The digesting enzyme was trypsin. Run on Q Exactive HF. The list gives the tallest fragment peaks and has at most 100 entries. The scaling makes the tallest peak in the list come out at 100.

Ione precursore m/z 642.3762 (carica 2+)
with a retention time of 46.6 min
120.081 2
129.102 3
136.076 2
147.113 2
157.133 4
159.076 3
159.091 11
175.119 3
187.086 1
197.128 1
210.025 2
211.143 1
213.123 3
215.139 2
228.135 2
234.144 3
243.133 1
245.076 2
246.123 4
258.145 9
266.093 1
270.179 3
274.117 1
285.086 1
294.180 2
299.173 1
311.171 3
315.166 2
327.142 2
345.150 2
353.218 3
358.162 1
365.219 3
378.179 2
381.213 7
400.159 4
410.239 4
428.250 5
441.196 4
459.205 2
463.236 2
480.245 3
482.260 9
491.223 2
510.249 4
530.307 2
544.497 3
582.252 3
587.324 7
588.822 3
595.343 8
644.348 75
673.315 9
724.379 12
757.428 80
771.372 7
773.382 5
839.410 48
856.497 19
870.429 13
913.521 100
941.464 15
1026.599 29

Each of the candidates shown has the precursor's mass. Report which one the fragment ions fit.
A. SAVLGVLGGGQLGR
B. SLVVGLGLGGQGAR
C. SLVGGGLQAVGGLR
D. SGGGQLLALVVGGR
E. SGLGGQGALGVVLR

Option A. Ion types: b and y; matched: 11 for A, 1 for B, 1 for C, 1 for D and 4 for E.

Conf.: 0.99
Annotated peaks:
  175.119 y1
  530.307 y5
  587.324 y6
  644.348 y7
  757.428 y8
  856.497 y9
  913.521 y10
  1026.599 y11
  159.076 b2
  258.145 b3
  428.250 b5
  353.218 b4-H2O
  410.239 b5-H2O
  228.135 internal LGG
  270.179 internal VLG
  299.173 internal GQL